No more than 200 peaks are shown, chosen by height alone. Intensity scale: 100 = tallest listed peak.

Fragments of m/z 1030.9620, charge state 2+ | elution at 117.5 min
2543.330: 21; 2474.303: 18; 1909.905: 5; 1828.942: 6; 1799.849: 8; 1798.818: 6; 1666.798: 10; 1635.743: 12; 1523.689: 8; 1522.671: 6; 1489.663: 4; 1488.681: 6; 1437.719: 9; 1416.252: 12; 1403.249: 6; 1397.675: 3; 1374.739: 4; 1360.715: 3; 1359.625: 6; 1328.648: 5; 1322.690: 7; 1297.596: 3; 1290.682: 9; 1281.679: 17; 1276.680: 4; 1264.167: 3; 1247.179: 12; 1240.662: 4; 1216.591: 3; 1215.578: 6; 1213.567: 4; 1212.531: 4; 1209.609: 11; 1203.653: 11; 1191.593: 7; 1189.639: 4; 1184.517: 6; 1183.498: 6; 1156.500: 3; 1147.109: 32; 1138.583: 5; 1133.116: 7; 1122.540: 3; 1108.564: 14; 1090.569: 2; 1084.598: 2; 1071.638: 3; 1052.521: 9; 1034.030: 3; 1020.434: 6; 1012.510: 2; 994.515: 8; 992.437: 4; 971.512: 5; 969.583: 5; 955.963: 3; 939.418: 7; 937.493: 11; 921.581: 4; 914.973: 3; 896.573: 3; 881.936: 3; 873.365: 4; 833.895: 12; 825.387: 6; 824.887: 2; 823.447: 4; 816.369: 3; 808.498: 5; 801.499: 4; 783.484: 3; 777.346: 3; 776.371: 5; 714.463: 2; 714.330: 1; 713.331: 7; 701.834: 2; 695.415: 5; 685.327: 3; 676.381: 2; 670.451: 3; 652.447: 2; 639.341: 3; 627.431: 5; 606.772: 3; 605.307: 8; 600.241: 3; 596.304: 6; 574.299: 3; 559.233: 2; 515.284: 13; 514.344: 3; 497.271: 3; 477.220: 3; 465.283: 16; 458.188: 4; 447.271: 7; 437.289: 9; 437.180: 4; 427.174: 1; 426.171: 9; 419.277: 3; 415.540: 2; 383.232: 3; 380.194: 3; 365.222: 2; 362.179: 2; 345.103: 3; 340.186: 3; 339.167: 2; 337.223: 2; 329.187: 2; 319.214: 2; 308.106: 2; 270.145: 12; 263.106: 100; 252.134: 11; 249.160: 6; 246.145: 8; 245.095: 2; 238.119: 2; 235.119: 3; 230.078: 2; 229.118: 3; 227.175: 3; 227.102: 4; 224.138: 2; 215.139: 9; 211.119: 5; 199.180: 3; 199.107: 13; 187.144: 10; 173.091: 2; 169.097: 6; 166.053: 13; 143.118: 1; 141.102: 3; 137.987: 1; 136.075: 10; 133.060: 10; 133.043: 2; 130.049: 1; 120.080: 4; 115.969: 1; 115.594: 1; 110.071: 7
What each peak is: 166.053 [y1 +M(ox)], 263.106 [y2 +P], 426.171 [y3 +Y], 937.493 [b8], 1052.521 [b9 +D], 1215.578 [b10 +Y], 1328.648 [b11 +I], 1488.681 [b12 +C(cam)], 1635.743 [b13 +F], 1798.818 [b14 +Y], 199.107 [y2-CH4SO], 245.095 [y2-H2O], 939.418 [b15-H2O 2+], 249.160 [a2], 340.186 [internal PEL], 437.180 [internal PHSD], 574.299 [internal PELPH], 600.241 [internal PHSDY], 110.071 [H immonium], 120.080 [F immonium], 133.043 [C(cam) immonium], 136.075 [Y immonium], 427.174 [y3 M+1], 1216.591 [b10 M+1]
Top hit: LYPELPHSDYIC(cam)FYPM(ox), very strong
PTMs: carbamidomethylation on C12 and oxidation on M16; Molecular formula: C97H133N19O27S2; Calculated monoisotopic mass: 2059.9060 Da; Mass error: +1.7 ppm; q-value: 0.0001; From protein: Coproheme decarboxylase (chdC, Q99W24); Organism: Staphylococcus aureus

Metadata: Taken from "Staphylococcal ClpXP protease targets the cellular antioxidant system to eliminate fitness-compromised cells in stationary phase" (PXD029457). The sample was obtained from Staphylococcus aureus. Protease used: trypsin. Measurements were performed with Orbitrap Fusion Lumos as the instrument.